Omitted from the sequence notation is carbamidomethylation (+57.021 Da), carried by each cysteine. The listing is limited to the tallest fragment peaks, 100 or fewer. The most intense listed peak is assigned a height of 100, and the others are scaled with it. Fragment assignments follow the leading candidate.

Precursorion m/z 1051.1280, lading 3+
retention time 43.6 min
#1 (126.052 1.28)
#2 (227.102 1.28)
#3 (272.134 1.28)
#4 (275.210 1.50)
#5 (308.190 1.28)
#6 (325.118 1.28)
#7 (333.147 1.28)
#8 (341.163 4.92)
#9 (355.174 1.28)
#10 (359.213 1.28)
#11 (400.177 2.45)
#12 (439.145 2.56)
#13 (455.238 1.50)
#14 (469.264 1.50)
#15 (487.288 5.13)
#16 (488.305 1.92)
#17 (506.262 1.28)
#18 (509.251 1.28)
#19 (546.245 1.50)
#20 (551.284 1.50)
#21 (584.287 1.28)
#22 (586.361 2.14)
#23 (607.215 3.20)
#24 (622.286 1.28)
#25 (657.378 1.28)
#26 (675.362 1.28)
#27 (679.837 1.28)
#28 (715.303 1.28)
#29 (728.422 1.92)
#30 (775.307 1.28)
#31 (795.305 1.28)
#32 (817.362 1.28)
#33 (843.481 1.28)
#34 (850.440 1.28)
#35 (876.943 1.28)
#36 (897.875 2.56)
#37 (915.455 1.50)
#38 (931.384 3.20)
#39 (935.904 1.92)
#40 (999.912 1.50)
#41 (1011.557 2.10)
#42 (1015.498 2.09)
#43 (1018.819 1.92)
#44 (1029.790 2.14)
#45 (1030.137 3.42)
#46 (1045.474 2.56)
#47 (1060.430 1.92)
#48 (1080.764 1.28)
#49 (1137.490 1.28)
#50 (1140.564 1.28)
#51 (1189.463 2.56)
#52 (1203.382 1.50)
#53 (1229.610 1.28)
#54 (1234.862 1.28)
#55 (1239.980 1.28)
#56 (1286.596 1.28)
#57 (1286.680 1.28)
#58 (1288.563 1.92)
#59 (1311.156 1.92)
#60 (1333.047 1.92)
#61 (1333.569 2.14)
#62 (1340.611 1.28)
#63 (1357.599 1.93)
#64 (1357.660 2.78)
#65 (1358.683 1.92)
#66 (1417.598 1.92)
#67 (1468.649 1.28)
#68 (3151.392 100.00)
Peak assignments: y2 275.210; y4 487.288; y5 586.361; y7 728.422; y13 1357.660; b2 272.134; b5 607.215; b7 817.362; b9 1060.430; b11 1288.563; b12 1417.598; b15++ 897.875; b24++ 1333.047; y13-NH3 1340.611; b3-H3PO4 341.163; b5-H3PO4 509.251; b7-H2O++ 400.177; prec-NH3+++ 1045.474; prec 3151.392
Peptide call: RDS(+79.97)PAPINEEVEM(+15.99)TEADDVDNAAVPDKK
ID confidence: 0.90
Molecular formula: C126H204N35O55PS; Theoretical neutral mass: 3150.3700 Da; Error: -2.5 ppm; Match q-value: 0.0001; Residues whose order the peaks leave open: R1-D2, S3-A5, P6-I7, N8-E9, E10-V11, M13-E15, A16-N21, P25-D26

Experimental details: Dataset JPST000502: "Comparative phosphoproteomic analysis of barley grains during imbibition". Embryos from imbibed half-grains were extracted in 8 M urea, digested with Lys-C and trypsin, and SDB-XC desalted. Phosphopeptides were enriched by HAMMOC titania tips and analysed by LC-MS/MS on a TripleTOF 5600. The proteins had been digested by trypsin. The instrument was TripleTOF 5600.